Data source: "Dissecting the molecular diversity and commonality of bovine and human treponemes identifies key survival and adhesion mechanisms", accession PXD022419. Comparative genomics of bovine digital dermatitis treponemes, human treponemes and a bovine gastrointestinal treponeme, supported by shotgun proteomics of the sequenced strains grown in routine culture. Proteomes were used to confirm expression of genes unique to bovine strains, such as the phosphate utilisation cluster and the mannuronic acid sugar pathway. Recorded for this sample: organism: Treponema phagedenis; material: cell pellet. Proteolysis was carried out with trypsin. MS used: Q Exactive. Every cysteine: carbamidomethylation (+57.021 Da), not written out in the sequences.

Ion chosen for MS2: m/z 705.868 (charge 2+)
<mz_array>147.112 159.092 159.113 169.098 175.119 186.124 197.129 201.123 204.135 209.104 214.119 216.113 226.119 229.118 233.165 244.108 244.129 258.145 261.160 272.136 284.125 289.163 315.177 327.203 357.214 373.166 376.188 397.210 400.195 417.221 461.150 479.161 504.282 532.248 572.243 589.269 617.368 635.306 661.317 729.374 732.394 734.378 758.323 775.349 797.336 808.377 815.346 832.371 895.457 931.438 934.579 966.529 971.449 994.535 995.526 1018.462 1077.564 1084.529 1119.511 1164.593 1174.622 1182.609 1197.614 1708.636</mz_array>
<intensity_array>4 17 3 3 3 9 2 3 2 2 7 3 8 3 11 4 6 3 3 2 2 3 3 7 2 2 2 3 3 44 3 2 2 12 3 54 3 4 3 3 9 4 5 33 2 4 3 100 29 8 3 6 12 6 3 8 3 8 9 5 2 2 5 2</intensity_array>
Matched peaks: 971.449 [y8], 186.124 [a2], 1084.529 [y9], 214.119 [b2], 327.203 [b3], 1197.614 [y10], 808.377 [y7], 147.112 [y1], 258.145 [y2-NH3], 661.317 [y6]
ID: NVLIYFDEAAQK
Assignment confidence: probable, 90%
PTMs: none | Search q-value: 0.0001 | Order not fixed by the main ion series: N1-V2, D7-Q11